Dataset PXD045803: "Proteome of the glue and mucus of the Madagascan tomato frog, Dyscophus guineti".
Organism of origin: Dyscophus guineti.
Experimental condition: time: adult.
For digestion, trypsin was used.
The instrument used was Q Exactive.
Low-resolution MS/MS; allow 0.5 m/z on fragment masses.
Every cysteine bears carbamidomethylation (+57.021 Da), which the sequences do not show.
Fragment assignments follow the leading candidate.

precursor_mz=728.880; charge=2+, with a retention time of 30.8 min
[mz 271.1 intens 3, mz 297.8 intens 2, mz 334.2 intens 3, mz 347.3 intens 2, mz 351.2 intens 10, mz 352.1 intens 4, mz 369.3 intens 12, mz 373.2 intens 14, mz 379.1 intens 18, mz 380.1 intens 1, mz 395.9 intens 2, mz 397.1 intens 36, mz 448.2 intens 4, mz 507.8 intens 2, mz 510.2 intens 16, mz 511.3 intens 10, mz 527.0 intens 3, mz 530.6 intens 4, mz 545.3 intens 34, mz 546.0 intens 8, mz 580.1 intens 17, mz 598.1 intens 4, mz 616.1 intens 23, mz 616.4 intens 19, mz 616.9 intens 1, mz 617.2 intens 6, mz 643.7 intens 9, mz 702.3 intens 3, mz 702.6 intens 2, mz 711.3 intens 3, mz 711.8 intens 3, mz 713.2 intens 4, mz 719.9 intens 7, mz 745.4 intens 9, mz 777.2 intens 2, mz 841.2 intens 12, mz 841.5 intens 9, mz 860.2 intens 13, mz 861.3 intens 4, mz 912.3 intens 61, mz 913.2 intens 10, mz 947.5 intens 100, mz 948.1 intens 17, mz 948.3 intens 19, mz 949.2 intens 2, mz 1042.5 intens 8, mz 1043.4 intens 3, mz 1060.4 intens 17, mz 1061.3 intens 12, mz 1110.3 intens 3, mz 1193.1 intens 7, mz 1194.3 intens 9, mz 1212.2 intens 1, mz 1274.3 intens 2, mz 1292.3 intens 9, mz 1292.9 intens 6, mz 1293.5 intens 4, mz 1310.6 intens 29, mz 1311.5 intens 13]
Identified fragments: 947.5 y9, 912.3 b9, 397.1 b4, 545.3 y5, 1310.6 b13, 616.1 y6, 379.1 b4-H2O, 580.1 b6-NH3 or y11^2, 1060.4 y10, 510.2 b5, 373.2 y7^2, 1311.5 b13 13C, 860.2 y8, 1061.3 y10 13C, 841.2 b8, 369.3 a4, 913.2 b9 13C, 745.4 y7, 1042.5 y10-H2O, 719.9 precursor-H2O^2, 448.2 y4, 861.3 y8 13C, 1110.3 b11, 347.3 y3
Ranking: {"(pyro)-QVSVISDEAPTTVK": "high, 99%"}
Modifications: cyclisation to pyroglutamate on the N-terminus
Theoretical neutral mass: 1455.7457 Da
Matched intensity: 71%
Bonds covered: 9 of 13
Source protein: PRIT domain-containing protein (A0AAU7BBB6)
Location: 2120-2133